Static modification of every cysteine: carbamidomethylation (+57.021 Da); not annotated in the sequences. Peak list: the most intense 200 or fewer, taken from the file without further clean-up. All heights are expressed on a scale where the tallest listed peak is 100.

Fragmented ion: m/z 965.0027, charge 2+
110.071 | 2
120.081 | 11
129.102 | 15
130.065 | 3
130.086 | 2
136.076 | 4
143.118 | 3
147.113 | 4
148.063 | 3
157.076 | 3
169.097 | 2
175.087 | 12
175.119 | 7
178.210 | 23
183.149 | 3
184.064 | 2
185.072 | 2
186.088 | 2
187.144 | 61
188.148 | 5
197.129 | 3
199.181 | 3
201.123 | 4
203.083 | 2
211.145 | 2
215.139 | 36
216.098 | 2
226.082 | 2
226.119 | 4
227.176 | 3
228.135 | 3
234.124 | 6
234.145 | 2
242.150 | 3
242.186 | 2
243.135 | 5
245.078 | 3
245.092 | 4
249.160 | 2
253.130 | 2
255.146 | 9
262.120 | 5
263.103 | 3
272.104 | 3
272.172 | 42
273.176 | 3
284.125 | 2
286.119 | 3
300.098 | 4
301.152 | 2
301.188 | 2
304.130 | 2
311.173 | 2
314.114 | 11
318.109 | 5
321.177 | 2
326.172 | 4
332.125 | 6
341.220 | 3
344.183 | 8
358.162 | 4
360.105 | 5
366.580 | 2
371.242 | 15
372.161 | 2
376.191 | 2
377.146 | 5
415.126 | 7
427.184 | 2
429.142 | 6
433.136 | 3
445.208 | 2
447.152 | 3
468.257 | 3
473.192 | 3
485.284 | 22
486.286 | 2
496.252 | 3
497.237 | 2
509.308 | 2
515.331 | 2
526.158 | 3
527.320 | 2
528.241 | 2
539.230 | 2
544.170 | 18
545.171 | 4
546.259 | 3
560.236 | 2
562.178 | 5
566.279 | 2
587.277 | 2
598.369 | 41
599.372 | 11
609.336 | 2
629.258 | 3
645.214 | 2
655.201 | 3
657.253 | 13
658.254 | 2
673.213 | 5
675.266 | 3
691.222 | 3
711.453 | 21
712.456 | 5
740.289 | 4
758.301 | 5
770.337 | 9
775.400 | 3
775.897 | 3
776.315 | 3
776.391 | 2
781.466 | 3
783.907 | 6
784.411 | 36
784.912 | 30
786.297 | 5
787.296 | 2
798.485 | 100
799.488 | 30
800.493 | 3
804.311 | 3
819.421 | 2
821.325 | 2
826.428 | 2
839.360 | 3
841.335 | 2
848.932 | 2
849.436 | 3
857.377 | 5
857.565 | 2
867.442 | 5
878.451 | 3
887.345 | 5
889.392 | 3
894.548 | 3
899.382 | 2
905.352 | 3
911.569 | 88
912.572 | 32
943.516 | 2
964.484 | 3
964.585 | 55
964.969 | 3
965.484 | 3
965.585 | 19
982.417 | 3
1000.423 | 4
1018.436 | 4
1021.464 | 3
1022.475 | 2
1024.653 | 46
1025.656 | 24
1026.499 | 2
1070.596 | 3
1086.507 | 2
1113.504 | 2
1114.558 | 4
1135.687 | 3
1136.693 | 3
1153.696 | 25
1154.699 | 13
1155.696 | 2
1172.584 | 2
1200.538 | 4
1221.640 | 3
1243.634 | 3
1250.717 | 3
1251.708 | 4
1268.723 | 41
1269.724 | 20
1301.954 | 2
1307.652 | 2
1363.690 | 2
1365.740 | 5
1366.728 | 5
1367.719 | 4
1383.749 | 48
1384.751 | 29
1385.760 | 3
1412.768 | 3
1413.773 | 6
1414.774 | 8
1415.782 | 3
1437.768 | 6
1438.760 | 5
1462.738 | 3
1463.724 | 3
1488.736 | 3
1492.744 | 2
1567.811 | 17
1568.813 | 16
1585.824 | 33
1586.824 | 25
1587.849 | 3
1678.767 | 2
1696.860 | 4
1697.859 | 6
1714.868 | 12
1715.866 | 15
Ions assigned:
y1: 175.119
y2: 272.172
y3: 371.242
y4: 485.284
y5: 598.369
y6: 711.453
y7: 798.485
y8: 911.569
y9: 1024.653
y10: 1153.696
y11: 1268.723
y12: 1383.749
y13: 1585.824
y14: 1714.868
b2: 215.139
b3: 344.183
b4: 546.259
b6: 776.315
b7: 905.352
b8: 1018.436
y2-NH3: 255.146
y4-NH3: 468.257
y7-NH3: 781.466
y8-NH3: 894.548
y10-H2O: 1135.687
y11-H2O: 1250.717
y11-NH3: 1251.708
y12-H2O: 1365.740
y13-H2O: 1567.811
y13-H2O²⁺: 784.411
y14-H2O: 1696.860
y14-H2O²⁺: 848.932
b2-H2O: 197.129
b3-H2O: 326.172
b4-H2O: 528.241
b6-H2O: 758.301
b7-H2O: 887.345
b8-H2O: 1000.423
b9-H2O: 1113.504
b10-H2O: 1200.538
a2: 187.144
internal LL-CO: 199.181
internal LS: 201.123
internal LL: 227.176
internal LN: 228.135
internal LE: 243.135
internal DE: 245.078
internal EW[Oxidation]-CO: 304.130
internal NVP: 311.173
internal EW[Oxidation]-H2O: 314.114
internal W[Oxidation]D: 318.109
internal EW[Oxidation]: 332.125
internal ILN: 341.220
internal DEL: 358.162
internal DDE: 360.105
internal EW[Oxidation]D-H2O: 429.142
internal W[Oxidation]DD: 433.136
internal LEW[Oxidation]: 445.208
internal EW[Oxidation]D: 447.152
internal DDEL: 473.192
internal LEW[Oxidation]D: 560.236
internal EW[Oxidation]DD: 562.178
a2 iso1: 188.148
y2 iso1: 273.176
y4 iso1: 486.286
y5 iso1: 599.372
y6 iso1: 712.456
y13-H2O²⁺ iso1: 784.912
y7 iso1: 799.488
y7 iso2: 800.493
y14-H2O²⁺ iso1: 849.436
y8 iso1: 912.572
y9 iso1: 1025.656
y10-H2O iso1: 1136.693
y10 iso1: 1154.699
y10 iso2: 1155.696
y11 iso1: 1269.724
y12-H2O iso1: 1366.728
y12-H2O iso2: 1367.719
y12 iso1: 1384.751
y12 iso2: 1385.760
y13-H2O iso1: 1568.813
y13 iso1: 1586.824
y13 iso2: 1587.849
y14-H2O iso1: 1697.859
y14 iso1: 1715.866
Match: TLEW[Oxidation]DDELLSILNVPR
Est. probability: 0.99
PTMs: oxidation on W4
Elemental formula: C86H137N21O29
Calculated mass: 1927.9891 Da
Bond coverage: 14 of 15
Residues the ladder does not order: T1-L2

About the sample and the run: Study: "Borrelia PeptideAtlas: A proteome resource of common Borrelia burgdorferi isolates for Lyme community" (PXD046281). Sample organism: Borreliella burgdorferi. The sample: run type: fraction series; strain: B31-5A4; extract: total proteome, high pH reversed-phase fractionation; fraction: fraction 9.